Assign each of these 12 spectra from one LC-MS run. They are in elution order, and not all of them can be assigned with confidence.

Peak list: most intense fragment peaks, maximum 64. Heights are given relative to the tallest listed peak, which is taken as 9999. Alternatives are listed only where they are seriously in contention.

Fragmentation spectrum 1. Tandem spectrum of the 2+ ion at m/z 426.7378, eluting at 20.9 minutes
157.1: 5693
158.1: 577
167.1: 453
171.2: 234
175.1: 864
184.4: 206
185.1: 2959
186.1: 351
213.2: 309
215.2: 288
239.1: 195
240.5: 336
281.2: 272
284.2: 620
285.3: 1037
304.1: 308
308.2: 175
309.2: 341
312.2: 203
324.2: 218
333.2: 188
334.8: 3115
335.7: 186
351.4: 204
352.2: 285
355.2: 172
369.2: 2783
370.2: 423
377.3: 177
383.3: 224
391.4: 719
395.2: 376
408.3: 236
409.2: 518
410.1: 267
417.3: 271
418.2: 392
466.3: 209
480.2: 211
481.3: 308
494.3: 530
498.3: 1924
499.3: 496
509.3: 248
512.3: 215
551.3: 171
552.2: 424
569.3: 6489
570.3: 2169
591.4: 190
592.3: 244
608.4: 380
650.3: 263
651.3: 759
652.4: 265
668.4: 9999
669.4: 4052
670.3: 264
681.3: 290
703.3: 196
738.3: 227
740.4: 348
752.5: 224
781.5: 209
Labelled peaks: y1 +R 175.1; y2 +E 304.1; y4 +HA 512.3; y5 +G 569.3; y5++ 285.3; y6 +V 668.4; y6++ 334.8; y7 +I 781.5; b2 +AI 185.1; b3 +V 284.2; y4-H2O 494.3; y5-NH3 552.2; y6-NH3 651.3; b2-H2O 167.1; a2 157.1; y5 isotope 570.3; y6-NH3 isotope 652.4; y6 isotope 669.4
Best hit: AIVGHAER (confidence 0.90)
Molecular formula: C36H61N13O11 | Error: -0.4 ppm

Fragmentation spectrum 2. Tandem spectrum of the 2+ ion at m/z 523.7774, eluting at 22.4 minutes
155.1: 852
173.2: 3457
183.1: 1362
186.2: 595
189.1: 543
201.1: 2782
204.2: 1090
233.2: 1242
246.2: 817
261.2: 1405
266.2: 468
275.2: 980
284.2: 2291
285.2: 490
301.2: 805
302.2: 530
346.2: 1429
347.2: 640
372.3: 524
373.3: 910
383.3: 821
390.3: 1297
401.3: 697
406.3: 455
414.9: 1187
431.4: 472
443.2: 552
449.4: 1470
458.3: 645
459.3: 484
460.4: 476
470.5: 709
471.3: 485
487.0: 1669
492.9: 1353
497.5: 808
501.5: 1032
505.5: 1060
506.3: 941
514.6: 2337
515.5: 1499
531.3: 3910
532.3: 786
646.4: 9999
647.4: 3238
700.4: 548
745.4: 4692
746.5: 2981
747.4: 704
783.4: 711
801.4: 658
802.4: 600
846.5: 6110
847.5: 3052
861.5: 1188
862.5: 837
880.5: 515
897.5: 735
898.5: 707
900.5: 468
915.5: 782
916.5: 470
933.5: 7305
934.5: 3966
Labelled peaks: y2 +GK 204.2; y3 +A 275.2; y4 +A 346.2; y6 +GQ 531.3; y6++ 266.2; y7 +D 646.4; y8 +V 745.4; y9 +T 846.5; y10 +S 933.5; b2 +IS 201.1; b3 +T 302.2; b4 +V 401.3; b10 900.5; y2-H2O 186.2; y9-H2O++ 414.9; y10-H2O 915.5; b2-H2O 183.1; b3-H2O 284.2; b4-H2O 383.3; a2 173.2; y8++ or a4 373.3; y6 isotope 532.3; y7 isotope 647.4; y9 isotope 847.5; y10 isotope 934.5
Best hit: ISTVDGQAAGK (confidence 0.99)
Molecular formula: C43H75N13O17 | Error: -0.1 ppm

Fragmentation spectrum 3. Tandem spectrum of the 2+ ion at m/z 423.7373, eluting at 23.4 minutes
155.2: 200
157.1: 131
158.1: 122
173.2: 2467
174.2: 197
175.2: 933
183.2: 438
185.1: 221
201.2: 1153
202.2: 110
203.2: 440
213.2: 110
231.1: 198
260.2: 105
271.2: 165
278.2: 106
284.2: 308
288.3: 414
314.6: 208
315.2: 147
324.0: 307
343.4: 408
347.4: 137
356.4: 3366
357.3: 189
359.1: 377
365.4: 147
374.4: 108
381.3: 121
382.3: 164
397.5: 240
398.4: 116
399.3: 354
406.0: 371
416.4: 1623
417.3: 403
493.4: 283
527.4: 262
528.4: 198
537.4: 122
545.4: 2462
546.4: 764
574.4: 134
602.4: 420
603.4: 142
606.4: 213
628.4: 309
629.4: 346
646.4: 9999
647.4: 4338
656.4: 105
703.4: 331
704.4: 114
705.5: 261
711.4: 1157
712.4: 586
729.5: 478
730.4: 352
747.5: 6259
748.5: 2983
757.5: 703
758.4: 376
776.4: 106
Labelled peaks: y1 +R 175.2; y2 +L 288.3; y3 +Q 416.4; y4 +E 545.4; y5 +T 646.4; y5++ 324.0; y6 +T 747.5; b2 +VT 201.2; y3-NH3 399.3; y4-H2O 527.4; y5-H2O 628.4; y5-NH3 629.4; y6-H2O 729.5; b2-H2O 183.2; b3-H2O 284.2; a2 173.2; y3 isotope 417.3; y4 isotope 546.4; y5 isotope 647.4; y6 isotope 748.5
Best hit: VTTEQLR (confidence 0.95)
Molecular formula: C35H63N11O13 | Error: -0.7 ppm

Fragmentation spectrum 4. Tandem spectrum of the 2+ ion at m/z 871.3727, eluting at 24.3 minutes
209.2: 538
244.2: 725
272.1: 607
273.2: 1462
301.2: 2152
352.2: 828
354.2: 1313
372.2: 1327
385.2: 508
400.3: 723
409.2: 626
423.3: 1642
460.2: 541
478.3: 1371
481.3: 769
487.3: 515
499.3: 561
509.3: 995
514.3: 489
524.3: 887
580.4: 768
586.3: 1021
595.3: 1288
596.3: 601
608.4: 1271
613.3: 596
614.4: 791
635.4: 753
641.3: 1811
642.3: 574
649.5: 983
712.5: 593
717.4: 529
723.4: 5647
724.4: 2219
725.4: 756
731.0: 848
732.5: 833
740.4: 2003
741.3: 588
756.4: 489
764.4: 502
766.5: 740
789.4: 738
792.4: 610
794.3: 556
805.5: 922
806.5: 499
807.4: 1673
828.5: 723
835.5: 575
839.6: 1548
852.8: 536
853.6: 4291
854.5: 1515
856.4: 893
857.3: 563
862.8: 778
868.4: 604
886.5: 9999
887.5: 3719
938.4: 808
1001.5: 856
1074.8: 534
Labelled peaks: y6 740.4; y7 +F 887.5; b3 +EGN 301.2; b5 +FF 595.3; y4-NH3 481.3; y5-H2O 608.4; y6-NH3 723.4; y8-NH3 1001.5; a3 or y2-NH3 273.2; b5 isotope 596.3; y6 isotope 741.3
Best hit: EGNFFEMFNQHADR (confidence 0.35)

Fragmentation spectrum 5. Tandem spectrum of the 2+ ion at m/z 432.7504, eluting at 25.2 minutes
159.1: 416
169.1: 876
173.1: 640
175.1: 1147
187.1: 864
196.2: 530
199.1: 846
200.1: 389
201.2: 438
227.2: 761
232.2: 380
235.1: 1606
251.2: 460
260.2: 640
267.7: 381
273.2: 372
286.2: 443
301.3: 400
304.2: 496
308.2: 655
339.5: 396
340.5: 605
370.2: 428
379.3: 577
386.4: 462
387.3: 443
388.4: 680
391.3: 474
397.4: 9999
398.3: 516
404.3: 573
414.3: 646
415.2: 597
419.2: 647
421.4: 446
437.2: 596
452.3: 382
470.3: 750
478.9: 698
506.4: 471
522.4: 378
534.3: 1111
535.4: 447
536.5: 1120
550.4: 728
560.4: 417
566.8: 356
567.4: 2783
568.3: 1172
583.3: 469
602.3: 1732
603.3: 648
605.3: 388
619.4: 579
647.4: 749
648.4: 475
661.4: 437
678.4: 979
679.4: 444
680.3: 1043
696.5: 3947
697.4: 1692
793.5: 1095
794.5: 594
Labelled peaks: y2 +LK 260.2; y5 +HEG 583.3; y6 +P 680.3; y7 +I 793.5; y7++ 397.4; b4 419.2; b6 +EG 605.3; y7 isotope 794.5
Best hit: AIPHEGLK (confidence 0.35) or ALPDHALK (confidence 0.15) or SVVLAYGR (confidence 0.05)
The fragments do not clearly separate these candidates.

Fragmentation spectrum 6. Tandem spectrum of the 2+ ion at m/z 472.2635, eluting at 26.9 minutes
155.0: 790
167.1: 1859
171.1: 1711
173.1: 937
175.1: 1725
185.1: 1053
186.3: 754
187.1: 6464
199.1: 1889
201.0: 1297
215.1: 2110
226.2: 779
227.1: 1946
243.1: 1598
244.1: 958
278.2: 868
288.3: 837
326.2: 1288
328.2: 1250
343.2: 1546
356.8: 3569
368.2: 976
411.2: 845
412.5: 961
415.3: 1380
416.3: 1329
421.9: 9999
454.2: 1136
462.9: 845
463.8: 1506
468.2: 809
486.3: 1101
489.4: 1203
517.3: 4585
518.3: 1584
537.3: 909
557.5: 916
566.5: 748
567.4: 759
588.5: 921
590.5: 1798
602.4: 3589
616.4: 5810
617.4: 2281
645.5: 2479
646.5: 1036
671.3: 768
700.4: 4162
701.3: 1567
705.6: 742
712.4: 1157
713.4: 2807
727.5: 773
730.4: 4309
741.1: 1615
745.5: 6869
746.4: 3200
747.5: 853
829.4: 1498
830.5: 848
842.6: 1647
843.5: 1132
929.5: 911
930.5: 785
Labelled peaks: y1 +R 175.1; y2 +L 288.3; y3 +Q 416.3; y4 +T 517.3; y5 +V 616.4; y6 +E 745.5; y7 +P 842.6; y7++ 421.9; b2 +TP 199.1; b3 +E 328.2; y6-H2O 727.5; a2 171.1; y4 isotope 518.3; y5 isotope 617.4; y6 isotope 746.4; y7 isotope 843.5
Best hit: TPEVTQLR (confidence 0.98)
Molecular formula: C40H70N12O14 | Error: -1.1 ppm

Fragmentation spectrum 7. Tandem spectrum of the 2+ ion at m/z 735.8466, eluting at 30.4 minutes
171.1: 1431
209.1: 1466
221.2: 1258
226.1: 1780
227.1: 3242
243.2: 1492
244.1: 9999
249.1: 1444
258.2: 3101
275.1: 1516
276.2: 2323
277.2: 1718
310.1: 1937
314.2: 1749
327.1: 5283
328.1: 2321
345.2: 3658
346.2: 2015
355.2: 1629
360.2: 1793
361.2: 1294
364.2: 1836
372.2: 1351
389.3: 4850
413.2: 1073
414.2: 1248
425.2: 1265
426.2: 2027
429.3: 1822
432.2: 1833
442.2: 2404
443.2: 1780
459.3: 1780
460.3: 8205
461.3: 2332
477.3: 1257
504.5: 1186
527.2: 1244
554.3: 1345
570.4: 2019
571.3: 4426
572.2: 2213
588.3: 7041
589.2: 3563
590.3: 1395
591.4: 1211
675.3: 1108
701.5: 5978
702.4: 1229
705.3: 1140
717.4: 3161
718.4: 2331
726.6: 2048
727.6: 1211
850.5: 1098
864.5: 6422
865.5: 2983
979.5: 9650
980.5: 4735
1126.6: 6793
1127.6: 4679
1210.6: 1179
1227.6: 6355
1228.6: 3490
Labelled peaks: -
Best hit: none found

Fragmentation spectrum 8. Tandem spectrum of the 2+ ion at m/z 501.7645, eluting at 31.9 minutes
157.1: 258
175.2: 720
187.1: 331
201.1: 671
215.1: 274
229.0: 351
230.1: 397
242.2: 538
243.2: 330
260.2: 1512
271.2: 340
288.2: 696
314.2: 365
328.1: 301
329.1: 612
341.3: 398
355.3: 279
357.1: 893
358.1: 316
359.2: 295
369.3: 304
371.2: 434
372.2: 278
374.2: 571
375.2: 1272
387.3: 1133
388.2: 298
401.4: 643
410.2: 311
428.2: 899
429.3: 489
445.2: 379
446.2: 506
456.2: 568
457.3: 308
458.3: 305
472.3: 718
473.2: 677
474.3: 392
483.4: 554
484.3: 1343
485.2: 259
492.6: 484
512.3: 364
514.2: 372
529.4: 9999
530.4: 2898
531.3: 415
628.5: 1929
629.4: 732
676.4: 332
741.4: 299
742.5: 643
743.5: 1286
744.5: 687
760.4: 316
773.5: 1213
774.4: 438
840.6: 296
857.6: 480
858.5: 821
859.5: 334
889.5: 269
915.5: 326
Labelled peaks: y2 +LK 260.2; y3 +D 375.2; y7 773.5; y7++ 387.3; b3 +GDG 230.1; b5 +KN 472.3; b8 +VGD 743.5; b4-NH3 341.3; b7 or y6-NH3 628.5; b8 isotope 744.5; y7 isotope 774.4
Best hit: GDGKNVGDLK (confidence 0.70) or GDGKNGVDLK (confidence 0.10)
Two adjacent residues could be the other way round.

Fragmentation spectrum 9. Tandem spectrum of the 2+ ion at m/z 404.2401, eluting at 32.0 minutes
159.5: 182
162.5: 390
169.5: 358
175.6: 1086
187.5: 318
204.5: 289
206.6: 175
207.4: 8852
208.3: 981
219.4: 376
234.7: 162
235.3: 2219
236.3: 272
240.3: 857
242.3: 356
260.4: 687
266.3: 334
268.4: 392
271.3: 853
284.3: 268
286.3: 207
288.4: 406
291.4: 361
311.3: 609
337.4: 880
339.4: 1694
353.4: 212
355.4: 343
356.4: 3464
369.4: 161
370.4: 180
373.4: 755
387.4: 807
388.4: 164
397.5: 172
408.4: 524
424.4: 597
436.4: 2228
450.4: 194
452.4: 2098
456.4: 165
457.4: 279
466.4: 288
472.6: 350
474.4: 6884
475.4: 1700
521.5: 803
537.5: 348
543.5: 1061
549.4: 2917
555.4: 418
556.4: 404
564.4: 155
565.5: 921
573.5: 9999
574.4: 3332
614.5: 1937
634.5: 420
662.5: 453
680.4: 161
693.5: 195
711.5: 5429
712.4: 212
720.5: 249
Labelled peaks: y2 +IR 288.4; y3 +V 387.4; y4 +S 474.4; y5 +V 573.5; y6 +F 720.5; b2 +SF 235.3; y2-NH3 271.3; y4-NH3 457.4; y5-H2O 555.4; a2 207.4; y3 isotope 388.4; y4 isotope 475.4; y5 isotope 574.4
Best hit: SFVSVIR (confidence 0.95)
Molecular formula: C37H62N10O10 | Error: +0.8 ppm

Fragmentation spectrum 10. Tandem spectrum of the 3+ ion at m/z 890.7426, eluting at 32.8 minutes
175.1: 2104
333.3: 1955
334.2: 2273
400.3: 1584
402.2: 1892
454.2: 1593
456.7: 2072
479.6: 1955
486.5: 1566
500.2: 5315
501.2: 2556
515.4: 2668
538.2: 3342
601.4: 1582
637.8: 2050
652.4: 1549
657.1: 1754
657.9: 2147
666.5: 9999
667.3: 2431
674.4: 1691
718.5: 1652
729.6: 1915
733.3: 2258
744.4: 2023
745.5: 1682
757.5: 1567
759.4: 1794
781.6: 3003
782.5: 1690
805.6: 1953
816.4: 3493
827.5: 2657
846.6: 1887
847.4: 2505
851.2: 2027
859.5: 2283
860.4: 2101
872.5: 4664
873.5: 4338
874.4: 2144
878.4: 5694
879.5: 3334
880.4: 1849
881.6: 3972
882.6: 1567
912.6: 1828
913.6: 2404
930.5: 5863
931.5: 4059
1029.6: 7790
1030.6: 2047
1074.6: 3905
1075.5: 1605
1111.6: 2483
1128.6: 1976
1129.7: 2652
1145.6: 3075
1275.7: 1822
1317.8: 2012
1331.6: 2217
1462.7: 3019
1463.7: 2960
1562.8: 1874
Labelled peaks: -
Best hit: no reliable match

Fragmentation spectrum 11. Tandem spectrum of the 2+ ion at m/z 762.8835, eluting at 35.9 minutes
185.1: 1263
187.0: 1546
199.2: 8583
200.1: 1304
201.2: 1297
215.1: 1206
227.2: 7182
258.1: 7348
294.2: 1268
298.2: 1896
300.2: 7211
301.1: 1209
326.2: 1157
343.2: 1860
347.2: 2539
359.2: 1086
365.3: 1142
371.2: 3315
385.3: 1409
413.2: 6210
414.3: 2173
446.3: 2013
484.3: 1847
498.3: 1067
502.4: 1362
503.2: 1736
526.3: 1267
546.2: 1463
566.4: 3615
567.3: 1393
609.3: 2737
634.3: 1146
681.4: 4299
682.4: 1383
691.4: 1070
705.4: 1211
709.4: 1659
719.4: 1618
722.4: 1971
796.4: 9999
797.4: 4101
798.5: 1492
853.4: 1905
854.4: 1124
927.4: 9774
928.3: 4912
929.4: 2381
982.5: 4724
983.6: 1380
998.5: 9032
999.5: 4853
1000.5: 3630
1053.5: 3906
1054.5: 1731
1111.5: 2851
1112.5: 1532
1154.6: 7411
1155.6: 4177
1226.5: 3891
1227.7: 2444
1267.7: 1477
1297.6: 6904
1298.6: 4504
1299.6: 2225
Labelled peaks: -
Best hit: none found

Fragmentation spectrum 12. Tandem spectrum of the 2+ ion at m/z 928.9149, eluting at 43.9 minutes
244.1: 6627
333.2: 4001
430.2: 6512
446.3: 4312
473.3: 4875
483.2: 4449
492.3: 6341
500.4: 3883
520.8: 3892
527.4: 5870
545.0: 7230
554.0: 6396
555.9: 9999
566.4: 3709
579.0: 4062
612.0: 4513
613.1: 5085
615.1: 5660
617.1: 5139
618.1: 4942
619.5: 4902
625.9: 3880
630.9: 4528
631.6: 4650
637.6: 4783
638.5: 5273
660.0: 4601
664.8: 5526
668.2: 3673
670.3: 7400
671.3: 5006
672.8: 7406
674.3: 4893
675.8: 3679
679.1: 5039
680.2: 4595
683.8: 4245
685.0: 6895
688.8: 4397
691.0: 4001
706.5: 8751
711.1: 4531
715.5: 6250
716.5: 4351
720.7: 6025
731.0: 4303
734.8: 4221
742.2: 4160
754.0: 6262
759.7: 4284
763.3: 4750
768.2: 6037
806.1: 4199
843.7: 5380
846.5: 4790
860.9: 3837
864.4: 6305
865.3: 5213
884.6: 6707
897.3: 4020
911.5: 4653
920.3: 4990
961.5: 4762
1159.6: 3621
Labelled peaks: -
Best hit: unassigned

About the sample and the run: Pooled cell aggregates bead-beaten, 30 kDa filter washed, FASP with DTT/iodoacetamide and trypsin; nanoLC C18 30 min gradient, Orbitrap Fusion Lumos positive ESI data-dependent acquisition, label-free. Proteolytic enzyme: trypsin. Fragmentation by HCD; spectra measured on Orbitrap Fusion Lumos. Fragments were measured at unit resolution, so match them within 0.5 m/z.